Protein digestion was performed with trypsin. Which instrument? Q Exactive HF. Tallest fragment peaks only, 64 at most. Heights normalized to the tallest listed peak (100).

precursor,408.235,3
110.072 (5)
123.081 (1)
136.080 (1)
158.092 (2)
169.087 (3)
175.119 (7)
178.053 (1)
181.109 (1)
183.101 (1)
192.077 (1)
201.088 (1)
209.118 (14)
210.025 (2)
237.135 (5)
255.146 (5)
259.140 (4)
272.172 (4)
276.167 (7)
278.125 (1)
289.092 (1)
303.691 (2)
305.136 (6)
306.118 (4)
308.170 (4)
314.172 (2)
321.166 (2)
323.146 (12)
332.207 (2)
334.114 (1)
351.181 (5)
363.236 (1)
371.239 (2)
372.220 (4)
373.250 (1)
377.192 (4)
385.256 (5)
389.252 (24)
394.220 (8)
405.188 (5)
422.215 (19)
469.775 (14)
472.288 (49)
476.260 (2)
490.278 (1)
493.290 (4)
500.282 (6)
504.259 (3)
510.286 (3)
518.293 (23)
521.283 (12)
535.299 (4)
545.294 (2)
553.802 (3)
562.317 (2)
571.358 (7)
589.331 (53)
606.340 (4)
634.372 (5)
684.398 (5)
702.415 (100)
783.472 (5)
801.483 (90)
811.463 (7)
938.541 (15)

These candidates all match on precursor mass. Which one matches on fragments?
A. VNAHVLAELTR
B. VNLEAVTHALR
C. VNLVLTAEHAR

A, namely VNAHVLAELTR. Count the b and y ions that match: 13 for A, 2 for B and 2 for C.

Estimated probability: 99%
Fragment ions:
110.07 → imm H
158.09 → y1-17
175.12 → y1
201.09 → internal AE
237.14 → internal HV
259.14 → y2-17
276.17 → y2
308.17 → internal AHV
314.17 → internal LAE
323.15 → internal NAH
371.24 → y3-18
389.25 → y3
394.22 → a4
405.19 → b4-17
422.22 → b4
469.78 → y8^2+
493.29 → a5
500.28 → y4-18
504.26 → b5-17
518.29 → y4
521.28 → b5
553.80 → y10-17^2+
562.32 → y10^2+
589.33 → y5
634.37 → b6
684.40 → y6-18
702.42 → y6
783.47 → y7-18
801.48 → y7
938.54 → y8